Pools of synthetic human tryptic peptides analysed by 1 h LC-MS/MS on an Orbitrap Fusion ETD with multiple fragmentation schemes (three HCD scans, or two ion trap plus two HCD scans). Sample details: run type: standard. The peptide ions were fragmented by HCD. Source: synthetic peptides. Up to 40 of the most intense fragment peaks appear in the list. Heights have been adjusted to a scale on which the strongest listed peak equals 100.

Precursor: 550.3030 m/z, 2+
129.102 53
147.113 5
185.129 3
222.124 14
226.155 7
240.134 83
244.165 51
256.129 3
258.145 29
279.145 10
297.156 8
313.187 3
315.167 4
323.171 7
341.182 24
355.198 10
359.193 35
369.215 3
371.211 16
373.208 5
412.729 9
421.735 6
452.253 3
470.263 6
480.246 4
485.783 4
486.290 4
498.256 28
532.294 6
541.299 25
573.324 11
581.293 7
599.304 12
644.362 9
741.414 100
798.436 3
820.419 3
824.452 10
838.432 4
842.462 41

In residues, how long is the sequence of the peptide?
Number of residues: 10.

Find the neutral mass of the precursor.
The neutral mass is 1098.591 Da, from (m/z − 1.00728) × 2.

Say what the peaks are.
y1-H2O = 129.102; y1 = 147.113; y2-H2O = 226.155; b2-H2O = 240.134; y2 = 244.165; int. PAS = 256.129; b2 = 258.145; b3-H2O = 341.182; y3-H2O = 355.198; b3 = 359.193; int. PASL = 369.215; y7++ = 371.211; y3 = 373.208; y8-H2O++ = 412.729; y8++ = 421.735; y9++ = 485.783; y4 = 486.290; int. PASLE = 498.256; precursor-H2O++ = 541.299; y5 = 573.324; y6 = 644.362; y7 = 741.414; y8-H2O = 824.452; b8-H2O = 838.432; y8 = 842.462

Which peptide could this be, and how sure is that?
1. EKTPASLEPK - high, 99%

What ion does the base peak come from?
The ion observed at m/z 741.414 is y7. It represents the last 7 residues (PASLEPK), charge 1+.

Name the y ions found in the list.
y1, y2, y3, y4, y5, y6, y7, y8 and y9.

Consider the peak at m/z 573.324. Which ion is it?
m/z 573.324 is labelled y5, which refers to the last 5 residues (SLEPK), charge 1+.